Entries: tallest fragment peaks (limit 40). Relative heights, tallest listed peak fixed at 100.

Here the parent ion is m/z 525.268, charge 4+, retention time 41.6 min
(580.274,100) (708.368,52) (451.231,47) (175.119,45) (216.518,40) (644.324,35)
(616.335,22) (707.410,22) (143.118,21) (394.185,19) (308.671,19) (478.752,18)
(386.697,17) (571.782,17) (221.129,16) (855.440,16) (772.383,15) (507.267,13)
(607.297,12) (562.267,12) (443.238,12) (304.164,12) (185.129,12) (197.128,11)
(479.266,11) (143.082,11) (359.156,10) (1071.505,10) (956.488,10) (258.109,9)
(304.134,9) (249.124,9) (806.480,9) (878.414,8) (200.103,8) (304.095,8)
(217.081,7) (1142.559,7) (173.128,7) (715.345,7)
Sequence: (+57.02)-AQHLHQLAADTFKEFER (0.80); else AQH(+57.02)LHQLAADTFKEFER (0.10)
The doubt is over which residue is modified.
Labelled peaks for the first candidate:
(580.274,100) [y4] (708.368,52) [y5] (451.231,47) [y3] (175.119,45) [y1] (216.518,40) [unknown] (644.324,35) [b5]
(616.335,22) [a5] (707.410,22) [unknown] (143.118,21) [unknown] (394.185,19) [b3] (308.671,19) [unknown] (478.752,18) [b8++]
(386.697,17) [b6++] (571.782,17) [b10++] (221.129,16) [internal TF-CO] (855.440,16) [y6] (772.383,15) [b6] (507.267,13) [b4]
(607.297,12) [y10++] (562.267,12) [y4-H2O] (443.238,12) [b7++] (304.164,12) [y2] (185.129,12) [internal LA] (197.128,11) [unknown]
(479.266,11) [unknown] (143.082,11) [internal AA] (359.156,10) [internal AADT] (1071.505,10) [y8] (956.488,10) [b8] (258.109,9) [internal AAD]
(304.134,9) [unknown] (249.124,9) [internal TF] (806.480,9) [unknown] (878.414,8) [unknown] (200.103,8) [unknown] (304.095,8) [unknown]
(217.081,7) [internal DT] (1142.559,7) [b10] (173.128,7) [unknown] (715.345,7) [unknown]

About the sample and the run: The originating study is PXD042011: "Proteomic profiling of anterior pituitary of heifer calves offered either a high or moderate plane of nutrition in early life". Sample species: Bos taurus. Proteins were proteolysed with trypsin. Instrument: Q Exactive HF, HCD.